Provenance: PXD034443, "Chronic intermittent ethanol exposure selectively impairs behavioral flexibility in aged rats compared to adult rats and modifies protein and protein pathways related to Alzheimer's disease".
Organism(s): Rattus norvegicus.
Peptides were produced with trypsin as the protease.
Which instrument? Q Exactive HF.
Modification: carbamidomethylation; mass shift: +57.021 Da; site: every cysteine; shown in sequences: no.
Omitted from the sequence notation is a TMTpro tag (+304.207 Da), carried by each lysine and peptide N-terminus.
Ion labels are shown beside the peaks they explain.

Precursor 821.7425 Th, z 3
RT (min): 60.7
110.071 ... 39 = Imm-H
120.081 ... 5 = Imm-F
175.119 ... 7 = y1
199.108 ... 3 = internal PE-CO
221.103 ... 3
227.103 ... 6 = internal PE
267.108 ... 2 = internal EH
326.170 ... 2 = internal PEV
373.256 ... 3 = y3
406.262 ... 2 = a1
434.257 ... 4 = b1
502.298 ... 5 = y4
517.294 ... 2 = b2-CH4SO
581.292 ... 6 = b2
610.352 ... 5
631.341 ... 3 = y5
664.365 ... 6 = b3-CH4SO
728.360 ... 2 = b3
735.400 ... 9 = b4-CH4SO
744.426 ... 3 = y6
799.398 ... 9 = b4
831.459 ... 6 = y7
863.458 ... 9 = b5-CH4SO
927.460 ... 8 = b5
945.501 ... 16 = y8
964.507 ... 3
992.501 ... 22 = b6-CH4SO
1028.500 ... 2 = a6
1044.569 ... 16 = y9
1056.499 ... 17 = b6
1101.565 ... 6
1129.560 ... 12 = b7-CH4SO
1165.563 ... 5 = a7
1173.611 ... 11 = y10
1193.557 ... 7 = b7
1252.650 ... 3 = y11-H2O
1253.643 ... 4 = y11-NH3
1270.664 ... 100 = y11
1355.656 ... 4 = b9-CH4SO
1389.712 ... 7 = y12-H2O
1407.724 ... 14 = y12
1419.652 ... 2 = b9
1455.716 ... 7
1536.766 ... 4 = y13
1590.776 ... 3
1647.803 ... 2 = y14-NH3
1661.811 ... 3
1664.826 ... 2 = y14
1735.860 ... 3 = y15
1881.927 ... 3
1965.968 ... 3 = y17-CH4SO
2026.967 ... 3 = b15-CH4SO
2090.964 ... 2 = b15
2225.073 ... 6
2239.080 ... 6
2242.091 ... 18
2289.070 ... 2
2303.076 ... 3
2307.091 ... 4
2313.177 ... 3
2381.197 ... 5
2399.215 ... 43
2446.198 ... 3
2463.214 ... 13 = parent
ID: EM(+15.99)FAQEHPEVNSLEEVVR
Probability: 0.99
Competing matches: none
Modifications: oxidation on M2
Cleavages seen: 16 of 17
Precursor neutral mass: 2462.206 Da
Order taken from the database: none